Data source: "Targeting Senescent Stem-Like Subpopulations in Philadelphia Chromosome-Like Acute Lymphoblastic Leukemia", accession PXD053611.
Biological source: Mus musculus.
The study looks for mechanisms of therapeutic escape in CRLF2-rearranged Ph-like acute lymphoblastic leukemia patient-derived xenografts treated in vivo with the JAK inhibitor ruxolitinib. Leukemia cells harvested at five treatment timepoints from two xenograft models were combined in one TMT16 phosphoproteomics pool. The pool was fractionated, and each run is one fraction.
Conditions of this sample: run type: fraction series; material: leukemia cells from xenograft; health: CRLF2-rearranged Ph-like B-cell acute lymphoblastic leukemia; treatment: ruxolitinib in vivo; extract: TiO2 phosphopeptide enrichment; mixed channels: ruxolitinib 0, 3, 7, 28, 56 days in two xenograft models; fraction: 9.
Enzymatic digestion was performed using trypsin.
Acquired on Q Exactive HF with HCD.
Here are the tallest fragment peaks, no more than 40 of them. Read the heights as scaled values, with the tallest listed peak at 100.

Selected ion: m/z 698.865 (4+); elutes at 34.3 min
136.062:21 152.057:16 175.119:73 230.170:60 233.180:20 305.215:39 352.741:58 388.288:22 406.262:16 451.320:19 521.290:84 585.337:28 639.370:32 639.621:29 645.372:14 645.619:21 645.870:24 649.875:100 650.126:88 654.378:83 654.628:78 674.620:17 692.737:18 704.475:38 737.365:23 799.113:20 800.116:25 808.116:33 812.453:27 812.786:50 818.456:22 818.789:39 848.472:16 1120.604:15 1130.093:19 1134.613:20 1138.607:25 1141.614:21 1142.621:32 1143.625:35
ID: [TMTpro]-TDSEK[TMTpro]PFRGS[Phospho]QS[Phospho]PK[TMTpro]R
Estimated probability: 0.98
Could also be: none
PTMs: a TMTpro tag on the N-terminus, a TMTpro tag on K5, phosphorylation on S10, phosphorylation on S12 and a TMTpro tag on K14
Elemental formula: C96[13C]21H195N27[15N]6O40P2
Bonds covered: 6 of 14
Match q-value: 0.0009
Source protein: Thyroid hormone receptor-associated protein 3 (Thrap3, Q569Z6)
Location: 394-408
Species: Mus musculus
Stretches of unproven order: S3-E4, P6-S12, P13-K14
Ions assigned: 175.119 [y1]; 305.215 [cleaved tag]; 352.741 [y3 2+]; 406.262 [b1]; 521.290 [b2]; 585.337 [b5 2+]; 704.475 [y3]; 737.365 [b4]; 848.472 [b10-H3PO4 2+]